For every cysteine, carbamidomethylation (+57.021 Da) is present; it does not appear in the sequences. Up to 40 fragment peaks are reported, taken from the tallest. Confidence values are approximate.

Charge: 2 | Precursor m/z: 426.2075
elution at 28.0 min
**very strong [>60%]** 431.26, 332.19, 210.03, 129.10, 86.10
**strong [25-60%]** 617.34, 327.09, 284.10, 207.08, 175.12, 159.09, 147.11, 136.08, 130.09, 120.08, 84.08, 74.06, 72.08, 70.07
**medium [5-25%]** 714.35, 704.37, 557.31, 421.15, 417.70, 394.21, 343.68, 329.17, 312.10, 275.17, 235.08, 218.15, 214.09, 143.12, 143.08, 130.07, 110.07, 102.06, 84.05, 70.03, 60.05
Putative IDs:
1. M[+15.9949]SWVGGAK (high, 99%)
Molecular formula: C37H58N10O11S | Theoretical neutral mass: 850.4007 Da | Precursor error: -0.3 ppm | Explained intensity: 52% | Cleavages seen: 7 of 7 | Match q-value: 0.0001 | Residues whose order the peaks leave open: none
Ions assigned: 60.05 immonium S, 72.08 immonium V, 84.08 immonium K-NH3, 129.10 y1-H2O, 130.09 y1-NH3, 147.11 y1, 159.09 immonium W, 207.08 a2, 218.15 y2, 235.08 b2, 275.17 y3, 332.19 y4, 343.68 y7-H2O²⁺, 394.21 prec-CH4SO²⁺, 417.70 prec-NH3²⁺, 421.15 b3, 431.26 y5, 617.34 y6, 704.37 y7

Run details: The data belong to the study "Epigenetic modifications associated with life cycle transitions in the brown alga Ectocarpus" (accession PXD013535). Organism: Ectocarpus siliculosus. Sample conditions: strain: Ec32; material: histones from isolated nuclei; extract: acid-extracted histones, SDS-PAGE gel band, protease digest. Protein digestion was performed with trypsin. Fragment spectra were generated by HCD and measured on Q Exactive HF-X.